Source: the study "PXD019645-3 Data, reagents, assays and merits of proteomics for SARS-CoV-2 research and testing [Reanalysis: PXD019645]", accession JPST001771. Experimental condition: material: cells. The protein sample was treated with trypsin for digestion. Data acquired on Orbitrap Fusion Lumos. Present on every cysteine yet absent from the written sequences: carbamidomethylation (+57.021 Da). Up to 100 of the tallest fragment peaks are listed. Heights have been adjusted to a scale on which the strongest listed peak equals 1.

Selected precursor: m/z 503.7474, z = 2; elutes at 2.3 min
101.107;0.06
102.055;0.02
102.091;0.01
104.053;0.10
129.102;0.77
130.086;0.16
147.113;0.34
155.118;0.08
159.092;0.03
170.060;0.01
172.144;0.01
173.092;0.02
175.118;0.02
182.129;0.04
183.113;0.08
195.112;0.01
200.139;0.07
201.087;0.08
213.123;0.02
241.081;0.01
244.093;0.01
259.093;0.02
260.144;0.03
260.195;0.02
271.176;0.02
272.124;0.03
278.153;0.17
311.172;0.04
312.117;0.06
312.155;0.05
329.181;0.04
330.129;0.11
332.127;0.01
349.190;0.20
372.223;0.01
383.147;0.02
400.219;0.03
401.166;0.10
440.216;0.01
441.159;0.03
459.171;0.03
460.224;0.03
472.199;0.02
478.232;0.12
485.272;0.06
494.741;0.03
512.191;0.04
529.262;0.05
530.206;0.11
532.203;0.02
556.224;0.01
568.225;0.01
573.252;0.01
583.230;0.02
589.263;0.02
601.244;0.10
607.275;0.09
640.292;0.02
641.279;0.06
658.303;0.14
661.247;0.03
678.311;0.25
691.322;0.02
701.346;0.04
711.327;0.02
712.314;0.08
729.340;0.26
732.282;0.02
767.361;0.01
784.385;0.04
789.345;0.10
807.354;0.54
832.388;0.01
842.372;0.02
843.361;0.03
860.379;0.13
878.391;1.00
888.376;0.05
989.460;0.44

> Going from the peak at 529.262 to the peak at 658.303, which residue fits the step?
Gap of 129.041 observed, consistent with residue mass 129.043 for glutamate (E).

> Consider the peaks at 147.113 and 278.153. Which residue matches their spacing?
They sit 131.040 apart, and that matches methionine (M) (residue mass 131.040).

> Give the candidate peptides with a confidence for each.
* KAEAEEAMK, probability 99%

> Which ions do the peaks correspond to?
147.113	y1 +K
278.153	y2 +M
349.190	y3 +A
478.232	y4 +E
607.275	y5 +E
678.311	y6 +A
807.354	y7 +E
878.391	y8 +A
200.139	b2 +KA
329.181	b3 +E
400.219	b4 +A
529.262	b5 +E
658.303	b6 +E
729.340	b7 +A
860.379	b8 +M
129.102	y1-H2O
130.086	y1-NH3
260.144	y2-H2O
460.224	y4-H2O
589.263	y5-H2O
789.345	y7-H2O
182.129	b2-H2O
183.113	b2-NH3
311.172	b3-H2O
312.155	b3-NH3
640.292	b6-H2O
641.279	b6-NH3
711.327	b7-H2O
712.314	b7-NH3
842.372	b8-H2O
843.361	b8-NH3
101.107	a1
172.144	a2
372.223	a4
701.346	a7
832.388	a8
494.741	precursor-H2O^2+
173.092	AE-CO internal
201.087	AE internal
241.081	EE-H2O internal
259.093	EE internal
272.124	AEA internal
312.117	EAE-H2O internal
330.129	EAE internal
332.127	EAM internal
401.166	AEAE internal
459.171	EAEE internal
102.055	imm. E
104.053	imm. M

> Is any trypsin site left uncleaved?
The sequence shows 1: after K1.